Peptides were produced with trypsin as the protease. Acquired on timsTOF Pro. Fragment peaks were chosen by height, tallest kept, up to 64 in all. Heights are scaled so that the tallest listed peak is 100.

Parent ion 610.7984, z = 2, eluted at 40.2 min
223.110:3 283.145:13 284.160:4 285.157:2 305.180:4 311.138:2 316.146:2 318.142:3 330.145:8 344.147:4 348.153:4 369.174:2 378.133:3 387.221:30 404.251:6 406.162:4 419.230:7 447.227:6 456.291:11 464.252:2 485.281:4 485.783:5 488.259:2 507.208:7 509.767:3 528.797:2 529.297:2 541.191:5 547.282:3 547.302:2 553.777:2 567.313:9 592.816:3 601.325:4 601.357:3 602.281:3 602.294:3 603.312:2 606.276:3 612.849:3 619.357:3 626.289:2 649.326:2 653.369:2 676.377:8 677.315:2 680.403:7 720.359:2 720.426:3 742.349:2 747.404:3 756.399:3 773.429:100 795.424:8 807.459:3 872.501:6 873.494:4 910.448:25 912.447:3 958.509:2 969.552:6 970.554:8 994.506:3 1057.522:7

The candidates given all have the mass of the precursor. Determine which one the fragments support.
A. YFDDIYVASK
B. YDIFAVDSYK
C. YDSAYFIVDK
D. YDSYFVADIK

YFDDIYVASK, candidate A. Matched fragment ions of the b and y series: 10 for A, 1 for B, 1 for C and 1 for D.

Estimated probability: 99%
Fragment ions: a2 (283.145), y5 2+ (284.160), y3 (305.180), b2 (311.138), int DDI (344.147), y4-NH3 (387.221), y4 (404.251), int DDIY (507.208), b4 (541.191), y5 (567.313), precursor-NH3 2+ (602.281), y6 (680.403), y7 (795.424), y8 (910.448), y9 (1057.522)
Probable co-eluting peptide: YSPVPGYPALR/2 at m/z 610.33, with b3 (348.153), y4 (456.291), y5 (619.357), y6 (676.377), y7 (773.429), y8 (872.501), y9 (969.552)